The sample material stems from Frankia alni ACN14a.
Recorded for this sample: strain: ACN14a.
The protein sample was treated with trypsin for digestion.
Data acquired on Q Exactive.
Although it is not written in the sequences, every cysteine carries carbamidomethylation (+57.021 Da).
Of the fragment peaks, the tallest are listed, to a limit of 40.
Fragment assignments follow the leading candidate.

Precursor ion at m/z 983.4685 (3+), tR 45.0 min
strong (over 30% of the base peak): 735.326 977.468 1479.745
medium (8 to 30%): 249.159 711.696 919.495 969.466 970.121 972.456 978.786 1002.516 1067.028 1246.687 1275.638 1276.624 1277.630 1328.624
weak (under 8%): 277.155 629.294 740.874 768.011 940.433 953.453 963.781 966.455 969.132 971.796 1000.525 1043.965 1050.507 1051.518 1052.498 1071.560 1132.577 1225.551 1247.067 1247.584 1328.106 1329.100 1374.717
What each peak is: a_2 249.159, b_2 277.155, b_9++ 629.294, b_11++ 735.326, p-H2O+++ 977.468, y_8 1000.525, y_17++ 1002.516, y_18++ 1067.028, y_9 1071.560, y_11 1275.638, y_22-NH3++ 1328.106, y_13 1479.745
Putative IDs: {"IYYCTDERRPDGFGFAHNTFVNLR": "90%"}
Formula: C132H190N38O38S; Intensity explained: 51%; Bond coverage: 8 of 23; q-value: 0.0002; From protein: Isochorismatase-like domain-containing protein (FRAAL3166, Q0RKZ5); Measured neutral mass: 2947.384 Da